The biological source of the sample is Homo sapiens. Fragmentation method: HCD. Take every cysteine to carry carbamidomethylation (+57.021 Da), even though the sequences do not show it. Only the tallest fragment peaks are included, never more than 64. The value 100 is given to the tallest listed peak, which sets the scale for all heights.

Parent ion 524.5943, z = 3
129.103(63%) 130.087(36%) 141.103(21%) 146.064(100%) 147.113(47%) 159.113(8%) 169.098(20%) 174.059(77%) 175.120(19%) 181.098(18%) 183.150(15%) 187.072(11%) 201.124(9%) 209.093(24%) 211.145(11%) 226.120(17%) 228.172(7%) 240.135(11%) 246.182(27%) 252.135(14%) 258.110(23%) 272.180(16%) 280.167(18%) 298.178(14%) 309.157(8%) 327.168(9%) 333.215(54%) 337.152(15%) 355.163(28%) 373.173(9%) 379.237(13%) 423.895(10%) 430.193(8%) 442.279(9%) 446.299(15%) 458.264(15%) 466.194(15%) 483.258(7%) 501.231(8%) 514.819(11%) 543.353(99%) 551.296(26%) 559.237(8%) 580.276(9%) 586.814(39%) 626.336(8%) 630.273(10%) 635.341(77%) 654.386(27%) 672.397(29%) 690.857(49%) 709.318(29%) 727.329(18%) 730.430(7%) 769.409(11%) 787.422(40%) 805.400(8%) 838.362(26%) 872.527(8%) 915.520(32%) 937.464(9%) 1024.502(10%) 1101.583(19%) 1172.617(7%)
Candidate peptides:
1) [+42.0106]-MEPAGEKDEPLSVK 0.99
Modifications: acetylation on the N-terminus | Calculated monoisotopic mass: 1570.7549 Da | Bond coverage: 12 of 13 | Source protein: Phospholipase B1, membrane-associated (PLB1, Q6P1J6) | Residues: 313-326 | Measured neutral mass: 1570.761 Da | Residues whose order the peaks leave open: G5-E6
Annotated peaks: 146.064 a1; 543.353 y5; 635.341 y12 2+; 174.059 b1; 129.103 y1-H2O; 333.215 y3; 690.857 y13-H2O 2+; 147.113 y1; 787.422 y7; 586.814 y11 2+; 130.087 y1-NH3; 915.520 y8; 672.397 y6; 355.163 int EPAG; 246.182 y2; 654.386 y6-H2O; 551.296 y10 2+; 258.110 int AGE; 141.103 int PA-CO; 169.098 int PA; 1101.583 y10; 280.167 int PLS-H2O; 226.120 int PAG; 272.180 y5 2+; 446.299 y4; 458.264 y8 2+; 183.150 int PL-CO; 298.178 int PLS; 211.145 int PL; 187.072 int GE; 769.409 y7-H2O; 423.895 y12 3+; 373.173 int EKD; 201.124 int LS; 430.193 int GEKD; 626.336 y12-H2O 2+; 1172.617 y11; 483.258 int PAGEK; 228.172 y2-H2O